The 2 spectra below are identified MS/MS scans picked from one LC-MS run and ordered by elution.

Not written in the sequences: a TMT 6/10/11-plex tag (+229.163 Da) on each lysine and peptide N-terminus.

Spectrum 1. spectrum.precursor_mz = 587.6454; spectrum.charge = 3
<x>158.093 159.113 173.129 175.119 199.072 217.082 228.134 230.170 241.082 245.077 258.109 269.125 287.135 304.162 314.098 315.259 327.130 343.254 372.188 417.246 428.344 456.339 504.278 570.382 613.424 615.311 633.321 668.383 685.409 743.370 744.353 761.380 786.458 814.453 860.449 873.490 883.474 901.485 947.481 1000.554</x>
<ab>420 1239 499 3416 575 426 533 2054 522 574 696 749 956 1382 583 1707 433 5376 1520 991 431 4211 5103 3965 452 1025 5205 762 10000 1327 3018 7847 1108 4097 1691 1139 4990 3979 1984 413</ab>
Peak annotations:
- 175.119: y1 +R
- 304.162: y2 +E
- 417.246: y3 +L
- 504.278: y4 +S
- 633.321: y5 +E
- 761.380: y6 +Q
- 860.449: y7 +V
- 947.481: y8 +S
- 343.254: b1 +I
- 456.339: b2 +I
- 570.382: b3 +N
- 685.409: b4 +D
- 814.453: b5 +E
- 901.485: b6 +S
- 1000.554: b7 +V
- 158.093: y1-17
- 287.135: y2-17
- 615.311: y5-18
- 743.370: y6-18
- 744.353: y6-17
- 372.188: y6-18^2
- 668.383: b4-17
- 883.474: b6-18
- 315.259: a1
- 428.344: a2
- 786.458: a5
- 873.490: a6
- 199.072: internal ES-18
- 217.082: internal ES
- 228.134: internal IN
- 245.077: internal DE
- 258.109: internal QE
- 230.170: whole tag
Best hit: IINDESVQESLER (0.99)
Modifications: only the fixed ones
Monoisotopic mass: 1759.9155 Da
Intensity explained: 95%
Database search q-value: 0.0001

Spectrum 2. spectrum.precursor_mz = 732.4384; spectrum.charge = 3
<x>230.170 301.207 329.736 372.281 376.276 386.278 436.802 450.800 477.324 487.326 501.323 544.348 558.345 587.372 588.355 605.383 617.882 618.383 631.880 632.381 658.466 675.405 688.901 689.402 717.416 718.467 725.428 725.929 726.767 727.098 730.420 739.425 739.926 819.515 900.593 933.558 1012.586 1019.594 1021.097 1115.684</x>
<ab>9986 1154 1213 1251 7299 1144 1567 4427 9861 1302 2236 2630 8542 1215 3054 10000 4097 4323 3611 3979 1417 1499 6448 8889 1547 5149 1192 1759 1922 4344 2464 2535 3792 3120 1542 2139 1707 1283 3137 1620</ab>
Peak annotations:
- 376.276: y1 +K
- 477.324: y2 +T
- 605.383: y3 +Q
- 718.467: y4 +L
- 819.515: y5 +T
- 933.558: y6 +N
- 301.207: b1 +A
- 658.466: b2 +K
- 329.736: b2^2
- 386.278: b3^2 +L
- 900.593: b4 +E
- 450.800: b4^2
- 501.323: b5^2 +T
- 1115.684: b6 +N
- 558.345: b6^2
- 631.880: b7^2 +F
- 688.901: b8^2 +N
- 739.425: b9^2 +T
- 587.372: y3-18
- 588.355: y3-17
- 730.420: b9-18^2
- 726.767: precursor-17^3
- 230.170: whole tag
- 632.381: b7^2 13C
- 689.402: b8^2 13C
- 727.098: precursor-17^3 13C
- 739.926: b9^2 13C
Best hit: AKLETNFNTLQTK (0.99)
Modifications: only the fixed ones
Monoisotopic mass: 2194.2930 Da
Intensity explained: 81%
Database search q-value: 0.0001

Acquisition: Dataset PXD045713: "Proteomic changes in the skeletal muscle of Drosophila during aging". The sample is from Drosophila melanogaster. Recorded for this sample: run type: fraction series; strain: w1118; material: thorax (skeletal muscle), male; mixed conditions: age 1 week and 8 weeks; fraction: 6. The protease used was trypsin. Instrument: Orbitrap Fusion; fragmentation: HCD.